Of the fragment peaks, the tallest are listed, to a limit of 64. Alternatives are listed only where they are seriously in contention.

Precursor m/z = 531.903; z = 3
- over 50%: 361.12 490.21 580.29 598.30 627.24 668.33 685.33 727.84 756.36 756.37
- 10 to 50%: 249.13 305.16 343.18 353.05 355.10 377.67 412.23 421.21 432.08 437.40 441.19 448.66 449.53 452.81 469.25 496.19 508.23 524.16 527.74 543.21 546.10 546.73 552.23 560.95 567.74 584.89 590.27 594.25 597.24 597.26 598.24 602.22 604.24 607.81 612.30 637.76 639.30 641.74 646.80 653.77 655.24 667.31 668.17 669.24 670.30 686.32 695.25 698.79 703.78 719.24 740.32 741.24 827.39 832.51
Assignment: VVIGMDVAASEFFR with an iron(III) ion in place of three protons (+52.911 Da) (unlocalised)
Chance of being right: 40%
Precursor neutral mass: 1592.687 Da
Explained peaks:
- 305.16: y2-NH3
- 469.25: y3
- 580.29: y4-H2O
- 598.30: y4
- 604.24: y10-H2O++
- 641.74: y11++
- 667.31: y5-H2O
- 685.33: y5
- 756.36: y6
- 827.39: y7

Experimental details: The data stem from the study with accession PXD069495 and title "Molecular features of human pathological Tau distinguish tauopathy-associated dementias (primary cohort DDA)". The biological material was derived from Homo sapiens. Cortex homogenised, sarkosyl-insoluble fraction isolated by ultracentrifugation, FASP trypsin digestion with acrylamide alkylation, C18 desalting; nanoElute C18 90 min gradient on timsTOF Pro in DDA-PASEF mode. Conditions of this sample: material: cerebral cortex; clinical group: chronic traumatic encephalopathy; extract: sarkosyl-insoluble fraction. Cleavage enzyme: trypsin. Instrument used: timsTOF Pro.